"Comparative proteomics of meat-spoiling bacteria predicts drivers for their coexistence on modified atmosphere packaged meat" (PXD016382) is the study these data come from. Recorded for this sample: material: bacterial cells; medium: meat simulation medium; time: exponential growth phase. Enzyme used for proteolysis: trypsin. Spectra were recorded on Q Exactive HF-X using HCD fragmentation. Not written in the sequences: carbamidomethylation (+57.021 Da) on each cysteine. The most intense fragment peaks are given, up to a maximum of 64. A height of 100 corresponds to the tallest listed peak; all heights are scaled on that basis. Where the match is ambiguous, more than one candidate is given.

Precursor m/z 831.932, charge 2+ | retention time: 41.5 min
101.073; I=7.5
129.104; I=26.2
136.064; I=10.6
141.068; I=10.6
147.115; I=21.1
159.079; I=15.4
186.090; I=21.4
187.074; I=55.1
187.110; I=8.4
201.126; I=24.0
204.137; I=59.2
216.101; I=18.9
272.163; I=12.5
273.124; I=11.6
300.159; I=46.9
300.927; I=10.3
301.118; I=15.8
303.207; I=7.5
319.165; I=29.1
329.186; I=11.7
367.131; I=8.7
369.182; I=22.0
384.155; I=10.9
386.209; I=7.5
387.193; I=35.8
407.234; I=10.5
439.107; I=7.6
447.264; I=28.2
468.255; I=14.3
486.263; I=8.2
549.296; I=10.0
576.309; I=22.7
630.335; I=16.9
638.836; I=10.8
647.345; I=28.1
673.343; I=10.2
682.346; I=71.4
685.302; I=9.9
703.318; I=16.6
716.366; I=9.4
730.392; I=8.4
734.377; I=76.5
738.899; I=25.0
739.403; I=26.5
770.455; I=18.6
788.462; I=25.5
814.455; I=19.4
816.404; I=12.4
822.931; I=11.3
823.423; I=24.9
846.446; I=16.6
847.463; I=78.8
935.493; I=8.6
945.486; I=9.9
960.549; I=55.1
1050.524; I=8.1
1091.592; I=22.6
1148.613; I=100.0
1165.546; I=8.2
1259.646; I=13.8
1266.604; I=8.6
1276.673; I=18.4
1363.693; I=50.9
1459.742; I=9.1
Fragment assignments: {"y1 +K": 147.12, "y2 +G": 204.14, "y3 +D": 319.17, "y4 +K": 447.26, "y5 +E": 576.31, "y6 +A": 647.35, "y7 +S": 734.38, "y8 +L": 847.46, "y9 +I": 960.55, "y10 +M": 1091.59, "y11 +G": 1148.61, "y12 +Q": 1276.67, "y12++": 638.84, "y14++ +IS": 738.90, "b2 +GE": 187.07, "b3 +I": 300.16, "b4 +S": 387.19, "b7 +QGM": 703.32, "b8 +I": 816.40, "b14": 1459.74, "y1-H2O": 129.10, "y2-NH3": 187.11, "y7-H2O": 716.37, "y12-NH3": 1259.65, "y14-NH3++": 730.39, "b4-H2O": 369.18, "b7-H2O": 685.30, "a2": 159.08, "a3": 272.16, "p-H2O++": 822.93, "p-NH3++": 823.42, "internal QG": 186.09, "internal IS": 201.13, "internal SQ": 216.10, "internal SQG": 273.12, "internal ISQ": 329.19, "internal ISQG": 386.21, "Imm-Q": 101.07, "y14++ iso1": 739.40}
Putative peptide: GEISQGMILSAEKDGK [0.99]
Mods: none
Chemical formula: C69H119N19O26S
Calculated monoisotopic mass: 1661.8294 Da
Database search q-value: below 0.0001
Protein's organism: Carnobacterium divergens
Precursor neutral mass: 1661.849 Da